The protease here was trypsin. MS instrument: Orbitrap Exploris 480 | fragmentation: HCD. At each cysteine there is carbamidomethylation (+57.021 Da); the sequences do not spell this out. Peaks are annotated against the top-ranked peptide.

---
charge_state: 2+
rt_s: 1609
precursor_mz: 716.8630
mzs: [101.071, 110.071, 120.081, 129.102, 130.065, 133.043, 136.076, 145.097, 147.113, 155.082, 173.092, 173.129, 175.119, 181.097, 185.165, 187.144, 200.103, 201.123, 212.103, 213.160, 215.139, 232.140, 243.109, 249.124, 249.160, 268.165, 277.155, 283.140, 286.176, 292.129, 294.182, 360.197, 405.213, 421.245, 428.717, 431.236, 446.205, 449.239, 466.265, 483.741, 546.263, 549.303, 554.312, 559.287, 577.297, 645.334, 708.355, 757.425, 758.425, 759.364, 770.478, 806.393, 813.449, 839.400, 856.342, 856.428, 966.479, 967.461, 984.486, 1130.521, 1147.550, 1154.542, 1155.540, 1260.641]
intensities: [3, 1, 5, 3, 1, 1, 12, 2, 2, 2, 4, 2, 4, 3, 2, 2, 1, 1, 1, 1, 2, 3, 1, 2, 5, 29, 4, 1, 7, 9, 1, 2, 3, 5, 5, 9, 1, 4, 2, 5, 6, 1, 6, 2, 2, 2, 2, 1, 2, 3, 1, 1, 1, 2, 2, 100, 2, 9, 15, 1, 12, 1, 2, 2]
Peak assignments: {"175.119": "y1", "232.140": "y2", "360.197": "y3", "431.236": "y4", "546.263": "y5", "645.334": "y6", "856.428": "y8", "428.717": "y8++", "984.486": "y9", "1147.550": "y10", "1260.641": "y11", "173.092": "b2", "286.176": "b3", "449.239": "b4", "577.297": "b5", "839.400": "y8-NH3", "966.479": "y9-H2O", "967.461": "y9-NH3", "483.741": "y9-H2O++", "1130.521": "y10-NH3", "155.082": "b2-H2O", "268.165": "b3-H2O", "559.287": "b5-H2O", "145.097": "a2", "421.245": "a4", "549.303": "a5", "708.355": "precursor-NH3++", "187.144": "internal TL-CO", "200.103": "internal AQ", "212.103": "internal PN", "215.139": "internal TL", "249.160": "internal LY-CO", "277.155": "internal LY", "292.129": "internal YQ", "405.213": "internal LYQ", "101.071": "Imm-Q", "136.076": "Imm-Y"}
Candidates, best first:
1. ATLYQPNVDAQGR | confident, 99%
Calculated mass: 1431.7106 Da; Error: +0.6 ppm; Explained intensity: 85%; Backbone bonds with an ion: 10 of 12; Protein: GMP reductase (guaB1, D6B8B9); Protein positions: 211-223; Neutral mass: 1431.711 Da; Stretches of unproven order: A1-T2, P6-N7